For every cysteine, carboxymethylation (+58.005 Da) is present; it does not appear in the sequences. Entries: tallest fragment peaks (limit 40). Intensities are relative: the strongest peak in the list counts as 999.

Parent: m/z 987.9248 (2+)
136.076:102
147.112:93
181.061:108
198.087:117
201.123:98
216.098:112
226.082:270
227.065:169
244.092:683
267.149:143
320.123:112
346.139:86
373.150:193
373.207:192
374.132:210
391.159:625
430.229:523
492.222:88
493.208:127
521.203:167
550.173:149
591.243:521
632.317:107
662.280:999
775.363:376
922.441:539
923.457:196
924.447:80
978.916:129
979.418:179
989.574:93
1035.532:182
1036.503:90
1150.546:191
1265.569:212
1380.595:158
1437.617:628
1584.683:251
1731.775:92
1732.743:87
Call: QDFFGDDDIFIACGPEK
Reliability: near certain, 99%
Modifications: only the fixed ones
Molecular formula: C88H123N19O31S
Theoretical neutral mass: 1973.8353 Da
Error: -0.1 ppm
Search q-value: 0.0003
Observed mass: 1973.835 Da
Labelled peaks:
136.076:102 [?]
147.112:93 [y(1)]
181.061:108 [?]
198.087:117 [?]
201.123:98 [?]
216.098:112 [a(2)]
226.082:270 [b(2)-18]
227.065:169 [b(2)-17]
244.092:683 [b(2)]
267.149:143 [?]
320.123:112 [FGD internal]
346.139:86 [IAC internal]
373.150:193 [b(3)-18]
373.207:192 [y(3)]
374.132:210 [b(3)-17]
391.159:625 [b(3)]
430.229:523 [y(4)]
492.222:88 [?]
493.208:127 [FIAC internal]
521.203:167 [b(4)-17]
550.173:149 [?]
591.243:521 [y(5)]
632.317:107 [?]
662.280:999 [y(6)]
775.363:376 [y(7)]
922.441:539 [?]
923.457:196 [?]
924.447:80 [?]
978.916:129 [p-18(2+)]
979.418:179 [p-17(2+)]
989.574:93 [?]
1035.532:182 [?]
1036.503:90 [?]
1150.546:191 [y(10)]
1265.569:212 [y(11)]
1380.595:158 [y(12)]
1437.617:628 [y(13)]
1584.683:251 [y(14)]
1731.775:92 [?]
1732.743:87 [?]

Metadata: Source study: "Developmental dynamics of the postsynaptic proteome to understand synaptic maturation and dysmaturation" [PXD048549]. Organisms in this study: Callithrix jacchus and Mus musculus. Recorded for this sample: health: normal; time: adult; extract: postsynaptic density fraction. Peptides were produced with trypsin as the protease. Acquisition: HCD on Q Exactive HF-X.